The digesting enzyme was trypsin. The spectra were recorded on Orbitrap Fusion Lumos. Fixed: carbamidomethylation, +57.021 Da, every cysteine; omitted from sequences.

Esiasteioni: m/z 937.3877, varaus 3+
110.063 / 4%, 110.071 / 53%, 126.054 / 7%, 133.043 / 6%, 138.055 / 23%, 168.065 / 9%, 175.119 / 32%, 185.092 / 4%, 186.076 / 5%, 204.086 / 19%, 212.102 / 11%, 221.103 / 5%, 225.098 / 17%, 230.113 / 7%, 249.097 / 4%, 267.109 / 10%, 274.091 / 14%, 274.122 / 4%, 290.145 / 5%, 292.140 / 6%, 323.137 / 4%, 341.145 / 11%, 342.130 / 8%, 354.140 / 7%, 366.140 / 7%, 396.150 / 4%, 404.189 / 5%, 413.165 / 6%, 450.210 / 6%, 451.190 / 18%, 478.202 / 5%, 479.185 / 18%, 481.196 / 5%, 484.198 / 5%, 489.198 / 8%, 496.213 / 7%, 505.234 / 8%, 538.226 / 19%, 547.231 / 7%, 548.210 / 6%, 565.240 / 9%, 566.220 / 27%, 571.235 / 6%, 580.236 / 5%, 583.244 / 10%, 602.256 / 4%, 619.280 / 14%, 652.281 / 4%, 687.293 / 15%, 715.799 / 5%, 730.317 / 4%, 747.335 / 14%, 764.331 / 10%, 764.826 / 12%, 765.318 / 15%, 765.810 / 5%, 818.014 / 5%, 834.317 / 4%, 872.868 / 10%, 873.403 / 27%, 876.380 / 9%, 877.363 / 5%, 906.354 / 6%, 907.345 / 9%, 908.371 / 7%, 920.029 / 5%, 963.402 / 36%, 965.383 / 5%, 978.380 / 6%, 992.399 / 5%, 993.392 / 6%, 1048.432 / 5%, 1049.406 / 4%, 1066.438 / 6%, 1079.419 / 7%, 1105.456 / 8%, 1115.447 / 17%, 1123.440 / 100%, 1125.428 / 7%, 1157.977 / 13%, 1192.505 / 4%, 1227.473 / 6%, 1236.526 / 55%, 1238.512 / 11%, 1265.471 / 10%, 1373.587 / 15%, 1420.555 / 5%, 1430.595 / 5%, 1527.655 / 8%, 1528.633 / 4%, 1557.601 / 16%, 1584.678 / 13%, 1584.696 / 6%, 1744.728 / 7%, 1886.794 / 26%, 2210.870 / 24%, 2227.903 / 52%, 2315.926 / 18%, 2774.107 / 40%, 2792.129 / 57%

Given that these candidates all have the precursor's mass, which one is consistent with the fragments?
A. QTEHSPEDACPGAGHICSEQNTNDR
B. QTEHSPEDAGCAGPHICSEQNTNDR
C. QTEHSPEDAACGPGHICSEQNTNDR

Answer: C
For the b and y ions, the match counts are 21 for A, 21 for B and 27 for C.

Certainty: confident, 99%
Assigned peaks: 110.071 imm(H), 133.043 imm(C(cam)), 175.119 y1+, 185.092 internal SP, 212.102 b2-H2O+, 225.098 internal HS, 230.113 b2+, 249.097 internal EH-H2O, 267.109 internal EH, 274.122 internal IC, 290.145 y2+, 292.140 internal PGH, 341.145 b3-H2O+, 342.130 b3-NH3+, 354.140 internal EHS, 404.189 y3+, 413.165 internal PEDA, 451.190 internal EHSP, 478.202 b4-H2O+, 479.185 b4-NH3+, 489.198 b9-H2O++, 496.213 b4+, 505.234 y4+, 565.240 b5-H2O+, 566.220 b5-NH3+, 583.244 b5+, 602.256 y5-NH3+, 619.280 y5+, 652.281 internal PGHICS, 687.293 y11++, 715.799 y12++, 730.317 y6-NH3+, 747.335 y6+, 764.331 y13++, 764.826 y13++ isotope, 872.868 y15++, 876.380 y7+, 906.354 b8-H2O+, 907.345 b8-NH3+, 908.371 y16++, 963.402 y8+, 978.380 b9-NH3+, 992.399 y18-H2O++, 1048.432 b10-H2O+, 1049.406 b10-NH3+, 1066.438 b10+, 1105.456 y20-H2O++, 1123.440 y9+, 1157.977 y21++, 1236.526 y10+, 1265.471 b12-H2O+, 1373.587 y11+, 1420.555 b14-NH3+, 1430.595 y12+, 1527.655 y13+, 1557.601 b15-NH3+, 1584.678 y14+, 1744.728 y15+, 1886.794 y17+, 2210.870 y20-NH3+, 2227.903 y20+